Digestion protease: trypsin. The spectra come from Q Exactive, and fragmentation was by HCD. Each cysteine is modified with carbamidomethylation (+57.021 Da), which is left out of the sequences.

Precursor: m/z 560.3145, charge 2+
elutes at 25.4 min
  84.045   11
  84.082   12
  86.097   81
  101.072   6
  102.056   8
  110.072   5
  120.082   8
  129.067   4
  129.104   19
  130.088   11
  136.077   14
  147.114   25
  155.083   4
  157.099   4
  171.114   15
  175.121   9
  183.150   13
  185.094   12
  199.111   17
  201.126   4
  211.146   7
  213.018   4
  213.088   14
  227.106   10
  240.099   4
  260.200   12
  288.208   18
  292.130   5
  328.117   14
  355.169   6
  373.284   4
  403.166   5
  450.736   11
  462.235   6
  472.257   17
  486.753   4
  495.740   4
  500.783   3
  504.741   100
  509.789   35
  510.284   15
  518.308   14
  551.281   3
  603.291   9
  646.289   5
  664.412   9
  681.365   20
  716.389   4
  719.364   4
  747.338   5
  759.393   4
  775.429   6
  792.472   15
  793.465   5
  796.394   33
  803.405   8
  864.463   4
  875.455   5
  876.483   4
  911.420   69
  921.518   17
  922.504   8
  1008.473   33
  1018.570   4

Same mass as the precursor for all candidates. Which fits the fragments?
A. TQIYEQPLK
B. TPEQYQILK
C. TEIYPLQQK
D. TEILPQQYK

B, sequence TPEQYQILK. Ion matches (b and y): 4 for A, 10 for B, 3 for C and 3 for D.

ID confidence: high, 99%
Fragment ions: 84.045 is E-18 immonium, 84.082 is K-17 immonium, 86.097 is L/I immonium, 101.072 is Q immonium, 102.056 is E immonium, 129.104 is y1-18, 130.088 is y1-17, 136.077 is Y immonium, 147.114 is y1, 171.114 is a2, 199.111 is b2, 260.200 is y2, 355.169 is int(PEQ), 373.284 is y3, 500.783 is y8-18^2, 509.789 is y8^2, 518.308 is int(YQIL), 646.289 is int(PEQYQ), 664.412 is y5, 747.338 is b6, 792.472 is y6, 921.518 is y7, 1018.570 is y8